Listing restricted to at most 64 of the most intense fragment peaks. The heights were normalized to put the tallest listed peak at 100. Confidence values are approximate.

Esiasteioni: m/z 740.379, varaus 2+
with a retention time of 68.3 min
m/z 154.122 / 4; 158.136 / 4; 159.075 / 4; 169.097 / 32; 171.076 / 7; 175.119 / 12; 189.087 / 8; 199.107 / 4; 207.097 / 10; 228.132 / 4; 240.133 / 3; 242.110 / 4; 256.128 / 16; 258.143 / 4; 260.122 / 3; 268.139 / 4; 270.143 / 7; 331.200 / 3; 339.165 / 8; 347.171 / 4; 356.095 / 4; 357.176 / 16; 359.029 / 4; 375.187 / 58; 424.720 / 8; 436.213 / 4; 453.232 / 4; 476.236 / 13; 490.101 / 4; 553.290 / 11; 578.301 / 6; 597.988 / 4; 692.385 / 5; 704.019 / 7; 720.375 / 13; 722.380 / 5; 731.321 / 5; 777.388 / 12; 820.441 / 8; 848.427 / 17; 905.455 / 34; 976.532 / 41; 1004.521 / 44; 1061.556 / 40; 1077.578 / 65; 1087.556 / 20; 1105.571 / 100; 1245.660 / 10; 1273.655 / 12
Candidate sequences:
* (pyro)-QRPAAAAAGAGVTPAST - firm, 99%
Mods: cyclisation to pyroglutamate on the N-terminus
Formula: C62H102N20O22
Calculated mass: 1478.7478 Da
Protein match: Uncharacterized protein (CHLRE_02g142950v5, A0A2K3E421)
Protein positions: 118-134
Taxon: Chlamydomonas reinhardtii
Neutral mass: 1478.743 Da
Order not shown by the fragments: Q1-R2, P3-A6, P14-A15, S16-T17
Fragment annotation:
1105.571: b13+
1077.578: a13+
375.187: y4+
1004.521: b12+
976.532: a12+
905.455: b11+
169.097: int PA
1087.556: b13-H2O+
848.427: b10+
256.128: int PAS
357.176: y4-H2O+
476.236: y5+
720.375: b8+
1273.655: b15+
777.388: b9+
553.290: b13++
207.097: y2+
1245.660: a15+
189.087: y2-H2O+
424.720: b10++
820.441: a10+
270.143: int TPA
578.301: b6+
692.385: a8+
228.132: int AGV
268.139: b2+
453.232: b11++
159.075: int AS
199.107: int TP
258.143: int GVT
240.133: int PAA
260.122: y3-H2O+

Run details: Material from Chlamydomonas reinhardtii was analysed. The study maps in vivo protease substrates of the two metacaspases (type I and type II) of the green alga Chlamydomonas reinhardtii under standard conditions and salt stress. Wild type and each metacaspase mutant were differentially labelled at protein N-termini, mixed 1:1, and N-terminal peptides enriched, giving four mixed samples (two mutants by two conditions). The protein sample was treated with trypsin for digestion. Instrument: Q Exactive HF.